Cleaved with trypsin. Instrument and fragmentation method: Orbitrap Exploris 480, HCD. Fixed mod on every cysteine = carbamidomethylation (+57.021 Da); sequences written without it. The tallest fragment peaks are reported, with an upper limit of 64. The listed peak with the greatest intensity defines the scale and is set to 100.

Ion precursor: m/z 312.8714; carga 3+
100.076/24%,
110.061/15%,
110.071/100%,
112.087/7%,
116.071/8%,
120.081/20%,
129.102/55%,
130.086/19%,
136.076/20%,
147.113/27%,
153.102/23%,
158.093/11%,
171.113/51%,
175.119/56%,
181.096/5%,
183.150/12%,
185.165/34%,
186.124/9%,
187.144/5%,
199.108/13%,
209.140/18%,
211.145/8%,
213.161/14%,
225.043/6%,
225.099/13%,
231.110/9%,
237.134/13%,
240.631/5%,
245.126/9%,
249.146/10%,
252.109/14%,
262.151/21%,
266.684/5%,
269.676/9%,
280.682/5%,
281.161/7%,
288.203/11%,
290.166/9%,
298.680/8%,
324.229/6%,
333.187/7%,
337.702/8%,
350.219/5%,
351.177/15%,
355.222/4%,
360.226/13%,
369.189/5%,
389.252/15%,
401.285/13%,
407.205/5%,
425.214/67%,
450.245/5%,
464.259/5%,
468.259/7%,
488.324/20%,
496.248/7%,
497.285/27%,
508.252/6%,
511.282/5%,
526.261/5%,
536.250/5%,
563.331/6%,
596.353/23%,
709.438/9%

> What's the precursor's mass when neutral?
The neutral mass is 935.592 Da, from (m/z − 1.00728) × 3.

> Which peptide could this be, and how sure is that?
KVLVHNVK (0.99)

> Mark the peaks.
{"y1+": 147.11, "y3+": 360.23, "y4+": 497.29, "y4++": 249.15, "y5+": 596.35, "y5++": 298.68, "y6+": 709.44, "y6++": 355.22, "y1-H2O+": 129.10, "y1-NH3+": 130.09, "y4-NH3++": 240.63, "y5-NH3++": 290.17, "b2-NH3+": 211.15, "b3-NH3+": 324.23, "b5-NH3++": 280.68, "b6-NH3++": 337.70, "internal-LVH": 350.22, "internal-VHN": 351.18, "internal-VHNV": 450.25, "internal-LVHN": 464.26, "Imm-H": 110.07}

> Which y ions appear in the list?
y1, y3, y4, y5 and y6.